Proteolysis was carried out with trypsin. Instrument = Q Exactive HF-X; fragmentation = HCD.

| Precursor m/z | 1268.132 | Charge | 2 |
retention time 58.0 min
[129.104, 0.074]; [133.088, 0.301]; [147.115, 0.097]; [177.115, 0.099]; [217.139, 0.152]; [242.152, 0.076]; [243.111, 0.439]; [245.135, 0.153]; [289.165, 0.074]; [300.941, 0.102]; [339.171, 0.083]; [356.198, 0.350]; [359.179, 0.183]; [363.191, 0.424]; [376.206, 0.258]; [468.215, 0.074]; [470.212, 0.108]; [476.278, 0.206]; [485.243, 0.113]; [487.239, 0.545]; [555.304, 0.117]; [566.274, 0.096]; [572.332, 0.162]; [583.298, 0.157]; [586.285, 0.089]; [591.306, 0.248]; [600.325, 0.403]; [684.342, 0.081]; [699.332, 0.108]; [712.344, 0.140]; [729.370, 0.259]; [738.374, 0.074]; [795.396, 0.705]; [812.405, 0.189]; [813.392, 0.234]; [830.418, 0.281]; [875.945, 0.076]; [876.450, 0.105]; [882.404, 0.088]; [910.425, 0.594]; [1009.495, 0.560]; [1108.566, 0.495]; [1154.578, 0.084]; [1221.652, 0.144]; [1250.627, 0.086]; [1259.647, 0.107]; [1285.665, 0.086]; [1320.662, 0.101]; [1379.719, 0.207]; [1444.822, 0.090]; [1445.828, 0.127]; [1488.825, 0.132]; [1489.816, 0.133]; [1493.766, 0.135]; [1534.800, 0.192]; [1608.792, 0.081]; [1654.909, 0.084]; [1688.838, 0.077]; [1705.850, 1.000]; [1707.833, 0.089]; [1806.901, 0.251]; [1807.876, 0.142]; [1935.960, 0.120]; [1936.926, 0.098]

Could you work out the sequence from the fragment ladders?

Neutral precursor mass: 2534.249 Da, from m/z 1268.132 at charge 2+.

y-ion series, C-terminus onward, starting at 19.018 (water plus a proton):
y1 147.115: +128.097 = K
y3 363.191: +216.076 = a gap, perhaps C + L/I, or D + T, or E + S
y4 476.278: +113.087 = L/I
y5 591.306: +115.028 = D
y6 738.374: +147.068 = F
y7 795.396: +57.022 = G
y8 910.425: +115.029 = D
y9 1009.495: +99.070 = V
y10 1108.566: +99.071 = V
y11 1221.652: +113.086 = L/I
y13 1379.719: +158.067 = a gap, perhaps A + S, or G + T
y14 1493.766: +114.047 = N
y15 1608.792: +115.026 = D
y16 1705.850: +97.058 = P
y17 1806.901: +101.051 = T
Intact peptide (MH+) less the final y ion: 728.36 = an unresolved gap

b series, N-terminal end first, starting from the mass of a proton (1.007):
b2 245.135: +244.128 = a gap, perhaps F + P, or L/I + M
b3 359.179: +114.044 = N
b4 487.239: +128.060 = Q
b5 600.325: +113.086 = L/I
b6 729.370: +129.045 = E
b7 830.418: +101.048 = T

Reading, N- to C-terminus: <gap 244.128>NQLETPDN<gap 158.067>LVVDGFDL<gap 216.076>K (unresolved stretches are given as masses). L = Leu or Ile.

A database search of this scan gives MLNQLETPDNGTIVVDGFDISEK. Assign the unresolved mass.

ML accounts for the 244.128 gap (calc. 244.125).
GT accounts for the 158.067 gap (calc. 158.069).
SE accounts for the 216.076 gap (calc. 216.075).
Whole peptide: calculated 2534.221 Da, measured 2534.249.

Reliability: 99%
Peak annotations: 129.10 y1-H2O, 147.12 y1, 217.14 a2, 242.15 internal QL, 243.11 internal NQ, 245.14 b2, 356.20 internal LNQ, 359.18 b3, 363.19 y3, 470.21 b4-NH3, 476.28 y4, 485.24 internal NQLE, 487.24 b4, 572.33 a5, 583.30 b5-NH3, 591.31 y5, 600.33 b5, 712.34 b6-NH3, 729.37 b6, 738.37 y6, 795.40 y7, 812.41 b7-H2O, 813.39 b7-NH3, 830.42 b7, 910.43 y8, 1009.50 y9, 1108.57 y10, 1221.65 y11, 1379.72 y13, 1493.77 y14, 1608.79 y15, 1705.85 y16, 1806.90 y17